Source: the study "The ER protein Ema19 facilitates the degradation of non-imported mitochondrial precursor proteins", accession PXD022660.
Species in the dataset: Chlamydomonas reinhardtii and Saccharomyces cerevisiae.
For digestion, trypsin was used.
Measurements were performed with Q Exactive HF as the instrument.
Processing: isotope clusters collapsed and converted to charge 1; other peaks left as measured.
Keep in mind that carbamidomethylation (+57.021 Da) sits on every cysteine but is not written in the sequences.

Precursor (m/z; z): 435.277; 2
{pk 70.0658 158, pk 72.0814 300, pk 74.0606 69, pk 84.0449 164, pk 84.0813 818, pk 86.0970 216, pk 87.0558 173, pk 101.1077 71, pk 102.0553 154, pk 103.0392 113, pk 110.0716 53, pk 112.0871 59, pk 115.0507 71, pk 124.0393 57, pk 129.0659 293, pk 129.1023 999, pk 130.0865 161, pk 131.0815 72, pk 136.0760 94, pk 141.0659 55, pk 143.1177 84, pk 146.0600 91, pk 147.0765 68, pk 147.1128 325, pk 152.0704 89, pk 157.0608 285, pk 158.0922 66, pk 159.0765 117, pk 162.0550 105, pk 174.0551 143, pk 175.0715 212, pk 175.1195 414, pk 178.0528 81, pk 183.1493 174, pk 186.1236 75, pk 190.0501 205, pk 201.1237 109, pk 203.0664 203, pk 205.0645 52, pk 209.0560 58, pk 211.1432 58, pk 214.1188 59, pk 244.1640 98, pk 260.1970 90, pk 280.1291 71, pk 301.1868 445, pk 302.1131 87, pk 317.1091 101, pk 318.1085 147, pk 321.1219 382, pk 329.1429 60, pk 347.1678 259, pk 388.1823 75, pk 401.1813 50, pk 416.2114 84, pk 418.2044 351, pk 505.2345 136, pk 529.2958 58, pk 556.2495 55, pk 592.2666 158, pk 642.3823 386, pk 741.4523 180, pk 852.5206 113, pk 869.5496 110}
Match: KVLIDGPK, probability 0.99
Modified residues: none | Elemental formula: C40H72N10O11 | Calculated monoisotopic mass: 868.5382 Da | Bonds covered: 7 of 7 | Observed mass: 868.539 Da
Identified fragments:
{pk 70.0658 158 <immonium P>, pk 72.0814 300 <immonium V>, pk 74.0606 69 <?>, pk 84.0449 164 <?>, pk 84.0813 818 <immonium K-NH3>, pk 86.0970 216 <immonium L/I>, pk 87.0558 173 <?>, pk 101.1077 71 <a(1)>, pk 102.0553 154 <?>, pk 103.0392 113 <?>, pk 110.0716 53 <?>, pk 112.0871 59 <?>, pk 115.0507 71 <?>, pk 124.0393 57 <?>, pk 129.0659 293 <?>, pk 129.1023 999 <y(1)-H2O>, pk 130.0865 161 <y(1)-NH3>, pk 131.0815 72 <?>, pk 136.0760 94 <?>, pk 141.0659 55 <?>, pk 143.1177 84 <?>, pk 146.0600 91 <?>, pk 147.0765 68 <?>, pk 147.1128 325 <y(1)>, pk 152.0704 89 <?>, pk 157.0608 285 <?>, pk 158.0922 66 <?>, pk 159.0765 117 <?>, pk 162.0550 105 <?>, pk 174.0551 143 <?>, pk 175.0715 212 <?>, pk 175.1195 414 <?>, pk 178.0528 81 <?>, pk 183.1493 174 <?>, pk 186.1236 75 <?>, pk 190.0501 205 <?>, pk 201.1237 109 <?>, pk 203.0664 203 <?>, pk 205.0645 52 <?>, pk 209.0560 58 <?>, pk 211.1432 58 <b(2)-NH3>, pk 214.1188 59 <?>, pk 244.1640 98 <y(2)>, pk 260.1970 90 <?>, pk 280.1291 71 <?>, pk 301.1868 445 <y(3)>, pk 302.1131 87 <?>, pk 317.1091 101 <?>, pk 318.1085 147 <?>, pk 321.1219 382 <?>, pk 329.1429 60 <?>, pk 347.1678 259 <?>, pk 388.1823 75 <?>, pk 401.1813 50 <?>, pk 416.2114 84 <y(4)>, pk 418.2044 351 <?>, pk 505.2345 136 <?>, pk 529.2958 58 <y(5)>, pk 556.2495 55 <?>, pk 592.2666 158 <?>, pk 642.3823 386 <y(6)>, pk 741.4523 180 <y(7)>, pk 852.5206 113 <?>, pk 869.5496 110 <p>}